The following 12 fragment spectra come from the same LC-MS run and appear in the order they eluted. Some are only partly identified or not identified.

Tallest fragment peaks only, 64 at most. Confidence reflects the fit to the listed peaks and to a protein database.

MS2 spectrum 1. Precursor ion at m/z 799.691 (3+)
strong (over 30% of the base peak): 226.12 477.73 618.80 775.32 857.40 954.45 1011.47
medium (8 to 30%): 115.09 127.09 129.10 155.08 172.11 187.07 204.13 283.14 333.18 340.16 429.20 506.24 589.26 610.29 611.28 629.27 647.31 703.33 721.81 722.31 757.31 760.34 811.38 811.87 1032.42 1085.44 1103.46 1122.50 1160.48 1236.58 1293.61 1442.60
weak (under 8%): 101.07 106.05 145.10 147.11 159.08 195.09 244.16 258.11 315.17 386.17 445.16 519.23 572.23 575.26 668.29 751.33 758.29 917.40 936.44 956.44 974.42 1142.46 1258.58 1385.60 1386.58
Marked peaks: no ion series assigned
Peptide call: unidentified

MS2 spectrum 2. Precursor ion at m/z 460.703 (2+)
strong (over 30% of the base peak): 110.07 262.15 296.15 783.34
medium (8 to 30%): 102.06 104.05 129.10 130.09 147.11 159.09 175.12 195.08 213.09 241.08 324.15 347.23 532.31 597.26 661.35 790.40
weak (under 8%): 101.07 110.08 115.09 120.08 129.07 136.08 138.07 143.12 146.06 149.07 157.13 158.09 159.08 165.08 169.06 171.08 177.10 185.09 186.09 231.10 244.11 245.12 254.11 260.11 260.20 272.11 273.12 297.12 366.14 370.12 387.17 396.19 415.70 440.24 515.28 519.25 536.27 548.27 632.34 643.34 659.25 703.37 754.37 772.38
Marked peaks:
  175.12 y1 +R
  262.15 y2 +S
  597.26 y5 +GYD
  783.34 y6 +W
  324.15 b2 +HW
  659.25 b5 +GYD
  158.09 y1-NH3
  245.12 y2-NH3
  296.15 a2
  244.11 int. WG
  110.07 imm H
  136.08 imm Y
  159.09 imm W
Peptide call: HWGYDSR
Certainty: high
Other contenders: none found

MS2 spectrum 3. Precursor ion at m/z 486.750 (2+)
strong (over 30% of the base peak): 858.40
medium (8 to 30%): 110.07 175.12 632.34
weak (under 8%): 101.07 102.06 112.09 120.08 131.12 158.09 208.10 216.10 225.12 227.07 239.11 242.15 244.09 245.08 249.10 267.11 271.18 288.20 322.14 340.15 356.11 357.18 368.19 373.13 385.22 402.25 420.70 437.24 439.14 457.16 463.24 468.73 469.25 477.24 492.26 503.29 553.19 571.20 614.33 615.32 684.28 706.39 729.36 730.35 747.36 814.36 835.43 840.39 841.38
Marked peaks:
  175.12 y1 +R
  492.26 y4 +PYG
  706.39 y6 +TL
  835.43 y7 +E
  267.11 b2 +HE
  158.09 y1-NH3
  249.10 b2-H2O
  239.11 a2
  102.06 imm E
  110.07 imm H
  112.09 imm R-NH3
Peptide call: HETLPYGR
Certainty: moderate
Other contenders: none found

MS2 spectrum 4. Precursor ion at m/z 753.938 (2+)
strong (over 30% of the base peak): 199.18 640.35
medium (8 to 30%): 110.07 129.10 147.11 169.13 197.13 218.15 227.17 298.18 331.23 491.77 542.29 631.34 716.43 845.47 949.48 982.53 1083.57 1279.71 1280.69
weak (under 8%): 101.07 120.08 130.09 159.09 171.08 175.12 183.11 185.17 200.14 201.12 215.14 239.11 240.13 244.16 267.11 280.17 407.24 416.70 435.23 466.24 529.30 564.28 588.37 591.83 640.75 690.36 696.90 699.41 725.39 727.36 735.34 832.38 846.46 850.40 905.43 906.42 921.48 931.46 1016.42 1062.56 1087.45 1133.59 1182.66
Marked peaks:
  147.11 y1 +K
  218.15 y2 +A
  331.23 y3 +L
  588.37 y6 +GTV
  716.43 y7 +Q
  845.47 y8 +E
  982.53 y9 +H
  491.77 y9++
  1083.57 y10 +T
  542.29 y10++
  1182.66 y11 +V
  591.83 y11++
  1279.71 y12 +P
  640.35 y12++
  696.90 y13++ +I
  227.17 b2 +LI
  129.10 y1-H2O
  130.09 y1-NH3
  200.14 y2-H2O
  201.12 y2-NH3
  699.41 y7-NH3
  631.34 y12-H2O++
  199.18 a2
  169.13 int. PV-CO
  197.13 int. PV
  239.11 int. TH
  267.11 int. HE
  280.17 int. PVT-H2O
  298.18 int. PVT
  435.23 int. PVTH
  564.28 int. PVTHE
  101.07 imm Q
  110.07 imm H
Peptide call: LIPVTHEQGTVLAK isolated at M+1
Certainty: very high
Other contenders: none found

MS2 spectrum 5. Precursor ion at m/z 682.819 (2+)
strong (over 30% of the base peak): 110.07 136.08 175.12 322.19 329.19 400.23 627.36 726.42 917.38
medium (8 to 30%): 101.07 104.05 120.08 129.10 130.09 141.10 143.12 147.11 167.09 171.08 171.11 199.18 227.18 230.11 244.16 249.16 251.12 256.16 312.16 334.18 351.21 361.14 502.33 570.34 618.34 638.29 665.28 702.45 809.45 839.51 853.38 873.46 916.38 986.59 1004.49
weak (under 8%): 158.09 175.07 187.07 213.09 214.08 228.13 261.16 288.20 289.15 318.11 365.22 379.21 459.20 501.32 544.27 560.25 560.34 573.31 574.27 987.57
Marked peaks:
  175.12 y1 +R
  329.19 y3 +PG
  400.23 y4 +A
  570.34 y6 +GL
  627.36 y7 +G
  726.42 y8 +V
  873.46 y9 +M[Oxidation]
  1004.49 y10 +M
  175.07 b2 +SS
  361.14 b4 +GE
  158.09 y1-NH3
  312.16 y3-NH3
  214.08 b3-H2O
  228.13 int. GGL
  318.11 int. GEM
  104.05 imm M
Peptide call: SSGEMM[Oxidation]VGGLAPGR
Certainty: very high
Other contenders: none found

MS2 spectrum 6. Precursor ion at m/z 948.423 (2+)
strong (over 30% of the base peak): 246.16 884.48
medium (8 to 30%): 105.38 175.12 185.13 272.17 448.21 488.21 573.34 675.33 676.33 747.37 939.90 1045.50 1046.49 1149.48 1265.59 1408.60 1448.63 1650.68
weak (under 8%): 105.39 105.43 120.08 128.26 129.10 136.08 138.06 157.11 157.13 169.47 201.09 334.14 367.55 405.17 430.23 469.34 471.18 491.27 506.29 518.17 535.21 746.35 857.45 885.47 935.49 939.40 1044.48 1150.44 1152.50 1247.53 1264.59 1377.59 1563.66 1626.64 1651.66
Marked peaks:
  175.12 y1 +R
  246.16 y2 +A
  448.21 y4 +SD
  747.37 y7 +LAD
  488.21 b4
  1149.48 b10
  1448.63 b13 +LAD
  1650.68 b15 +SD
  157.11 y1-H2O
  939.90 p-NH3++
  120.08 imm F
Peptide call: RSEDFGVNEDLADSDAR
Certainty: high
Other contenders: none found

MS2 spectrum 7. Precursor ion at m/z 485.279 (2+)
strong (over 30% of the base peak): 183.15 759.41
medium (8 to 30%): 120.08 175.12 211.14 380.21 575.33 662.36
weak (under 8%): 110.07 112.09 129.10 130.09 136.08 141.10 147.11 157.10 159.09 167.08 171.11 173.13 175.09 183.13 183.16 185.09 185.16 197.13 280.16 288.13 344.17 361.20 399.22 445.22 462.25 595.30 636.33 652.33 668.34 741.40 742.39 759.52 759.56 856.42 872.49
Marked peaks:
  175.12 y1 +R
  361.20 y2 +W
  462.25 y3 +T
  575.33 y4 +I
  662.36 y5 +S
  759.41 y6 +P
  380.21 y6++
  211.14 b2 +PI
  344.17 y2-NH3
  445.22 y3-NH3
  741.40 y6-H2O
  742.39 y6-NH3
  183.15 a2
  157.10 int. PS-CO
  167.08 int. PS-H2O
  185.09 int. PS
  288.13 int. TW
  399.22 int. PSIT
  112.09 imm R-NH3
  159.09 imm W
Peptide call: PIPSITWR
Certainty: very high
Other contenders: none found

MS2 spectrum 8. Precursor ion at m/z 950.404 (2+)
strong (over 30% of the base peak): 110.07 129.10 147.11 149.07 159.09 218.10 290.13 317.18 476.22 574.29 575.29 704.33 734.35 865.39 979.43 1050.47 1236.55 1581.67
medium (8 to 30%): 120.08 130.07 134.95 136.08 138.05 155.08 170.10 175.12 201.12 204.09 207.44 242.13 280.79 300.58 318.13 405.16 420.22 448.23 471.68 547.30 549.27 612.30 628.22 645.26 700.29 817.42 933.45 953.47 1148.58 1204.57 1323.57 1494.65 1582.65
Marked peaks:
  147.11 y1 +K
  420.22 y3 +C[Carbamidomethyl]I
  549.27 y4 +E
  734.35 y6 +GQ
  865.39 y7 +M
  979.43 y8 +N
  1050.47 y9 +A
  1236.55 y10 +W
  1323.57 y11 +S
  1494.65 y13 +GN
  1581.67 y14 +S
  318.13 b2 +WM
  405.16 b3 +S
  129.10 y1-H2O
  290.13 a2
  159.09 imm W
Peptide call: WMSGNSWANMGQEC[Carbamidomethyl]IK isolated at M+1
Certainty: very high
Other contenders: none found

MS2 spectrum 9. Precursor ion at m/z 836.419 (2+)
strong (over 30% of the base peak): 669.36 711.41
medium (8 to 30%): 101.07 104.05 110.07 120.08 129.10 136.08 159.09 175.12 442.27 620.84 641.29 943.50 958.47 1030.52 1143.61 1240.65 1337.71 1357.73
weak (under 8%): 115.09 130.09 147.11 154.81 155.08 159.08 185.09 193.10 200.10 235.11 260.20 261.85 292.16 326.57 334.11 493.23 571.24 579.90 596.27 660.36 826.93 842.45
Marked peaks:
  175.12 y1 +R
  442.27 y4 +PGL
  711.41 y7 +PTA
  842.45 y8 +M
  943.50 y9 +T
  1030.52 y10 +S
  1143.61 y11 +L
  1240.65 y12 +P
  620.84 y12++
  1337.71 y13 +P
  669.36 y13++
  334.11 b3 +MSD
  641.29 b6 +PPL
  660.36 y13-H2O++
  155.08 int. PG
  104.05 imm M
Peptide call: MSDPPLSTMPTAPGLR isolated at M+1
Certainty: very high
Other contenders: none found

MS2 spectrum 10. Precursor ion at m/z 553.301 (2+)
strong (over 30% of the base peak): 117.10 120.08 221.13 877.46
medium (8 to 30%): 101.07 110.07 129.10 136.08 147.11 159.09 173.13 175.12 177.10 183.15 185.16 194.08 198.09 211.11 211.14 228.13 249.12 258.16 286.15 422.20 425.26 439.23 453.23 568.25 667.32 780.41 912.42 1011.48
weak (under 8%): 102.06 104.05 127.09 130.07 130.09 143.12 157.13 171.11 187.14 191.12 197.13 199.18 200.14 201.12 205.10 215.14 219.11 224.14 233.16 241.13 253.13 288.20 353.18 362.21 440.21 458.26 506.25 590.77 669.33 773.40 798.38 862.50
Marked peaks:
  175.12 y1 +R
  453.23 y3 +MF
  568.25 y4 +D
  667.32 y5 +V
  780.41 y6 +L
  877.46 y7 +P
  439.23 y7++
  228.13 b2 +VQ
  211.11 b2-NH3
  200.14 a2
  101.07 imm Q
  104.05 imm M
  120.08 imm F
Peptide call: VQPLVDMFR isolated at M+1
Certainty: very high
Other contenders: none found

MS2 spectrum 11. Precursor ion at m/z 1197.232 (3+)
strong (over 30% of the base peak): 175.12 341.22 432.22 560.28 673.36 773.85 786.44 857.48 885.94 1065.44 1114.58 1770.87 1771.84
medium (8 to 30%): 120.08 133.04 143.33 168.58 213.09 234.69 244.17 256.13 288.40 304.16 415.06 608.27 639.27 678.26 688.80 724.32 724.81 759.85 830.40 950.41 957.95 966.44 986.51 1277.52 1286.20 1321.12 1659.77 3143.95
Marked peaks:
  175.12 y1 +R
  304.16 y2 +E
  432.22 y3 +Q
  560.28 y4 +Q
  673.36 y5 +L
  786.44 y6 +L
  857.48 y7 +A
  986.51 y8 +E
  1114.58 y9 +Q
  1770.87 y15
  885.94 y15++
  950.41 b10
  1065.44 b11 +D
  1277.52 b13 +PD
  639.27 b13++
  724.32 b15++ +LG
  773.85 b16++ +V
  1659.77 b17 +L
  830.40 b17++
  256.13 a3
  213.09 int. PD
  133.04 imm C(cam)
Peptide call: APDAGGC[Carbamidomethyl]LHADPDLGVLC[Carbamidomethyl]PTGC[Carbamidomethyl]QLQEALLQQER
Certainty: very high
Other contenders: none found

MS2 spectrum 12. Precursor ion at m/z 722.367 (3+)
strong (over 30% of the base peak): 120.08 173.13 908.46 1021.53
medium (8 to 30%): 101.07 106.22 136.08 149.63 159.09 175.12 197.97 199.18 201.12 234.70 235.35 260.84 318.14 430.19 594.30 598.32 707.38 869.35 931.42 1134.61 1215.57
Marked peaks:
  175.12 y1 +R
  594.30 y4 +QQY
  707.38 y5 +L
  908.46 y7 +NS
  1021.53 y8 +L
  1134.61 y9 +L
  101.07 imm Q
  136.08 imm Y
Peptide call: AC[Carbamidomethyl]QEQIEAVLLNSLQQYR isolated at M+2
Certainty: high
Other contenders: none found

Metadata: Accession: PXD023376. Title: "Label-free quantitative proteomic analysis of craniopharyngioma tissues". Species: Homo sapiens. Frozen tumor tissue digested with trypsin; label-free nanoLC-MS/MS on Ultimate 3000 RSLC with EASY-Spray C18 50 cm column coupled to Q Exactive Plus, data-dependent top-15 HCD acquisition. Conditions of this sample: material: tumor tissue; clinical group: adamantinomatous craniopharyngioma. The peptides come from proteins digested with trypsin. MS2 spectra: HCD, acquired on Q Exactive Plus.